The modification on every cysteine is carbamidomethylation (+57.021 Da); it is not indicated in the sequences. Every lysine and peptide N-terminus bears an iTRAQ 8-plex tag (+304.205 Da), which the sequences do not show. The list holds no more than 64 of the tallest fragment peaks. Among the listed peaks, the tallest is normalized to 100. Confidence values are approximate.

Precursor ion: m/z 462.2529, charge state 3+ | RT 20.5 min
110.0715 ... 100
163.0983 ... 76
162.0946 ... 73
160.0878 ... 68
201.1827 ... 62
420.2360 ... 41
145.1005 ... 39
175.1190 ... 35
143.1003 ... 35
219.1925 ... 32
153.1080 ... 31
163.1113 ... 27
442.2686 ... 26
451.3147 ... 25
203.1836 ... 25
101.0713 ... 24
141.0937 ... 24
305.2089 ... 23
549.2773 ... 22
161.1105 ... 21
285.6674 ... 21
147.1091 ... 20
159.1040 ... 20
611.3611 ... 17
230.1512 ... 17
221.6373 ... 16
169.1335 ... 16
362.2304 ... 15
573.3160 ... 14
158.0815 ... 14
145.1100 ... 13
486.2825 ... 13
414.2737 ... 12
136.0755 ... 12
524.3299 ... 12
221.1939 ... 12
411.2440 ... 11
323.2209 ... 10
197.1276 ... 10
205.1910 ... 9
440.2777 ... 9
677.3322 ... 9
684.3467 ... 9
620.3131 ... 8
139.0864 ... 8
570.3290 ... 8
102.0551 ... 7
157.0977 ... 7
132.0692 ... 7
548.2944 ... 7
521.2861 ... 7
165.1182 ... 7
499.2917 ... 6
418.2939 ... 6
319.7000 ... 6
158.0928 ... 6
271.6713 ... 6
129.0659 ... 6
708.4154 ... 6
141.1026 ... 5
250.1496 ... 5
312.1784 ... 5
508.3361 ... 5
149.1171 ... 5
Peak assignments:
175.1190	y1
312.1784	y2
411.2440	y3
524.3299	y4
611.3611	y5
708.4154	y6
420.2360	b1
549.2773	b2
620.3131	b3
677.3322	b4
158.0928	y1-17
521.2861	a2
102.0551	E immonium
110.0715	H immonium
305.2089	tag ion
What it could be:
1. DEAGPSIVHR: 0.99
Modified residues: only the fixed ones | Chemical formula: C52[13C]7H97N18[15N]O19 | Share of listed intensity explained: 25% | Bond coverage: 9 of 9 | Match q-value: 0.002 | Neutral mass: 1383.737 Da | Termini: one end was not made by the enzyme

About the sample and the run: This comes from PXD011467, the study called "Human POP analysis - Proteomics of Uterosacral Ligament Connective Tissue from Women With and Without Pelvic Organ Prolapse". The sample was obtained from Homo sapiens. The proteins had been digested by trypsin. Instrument: Q Exactive.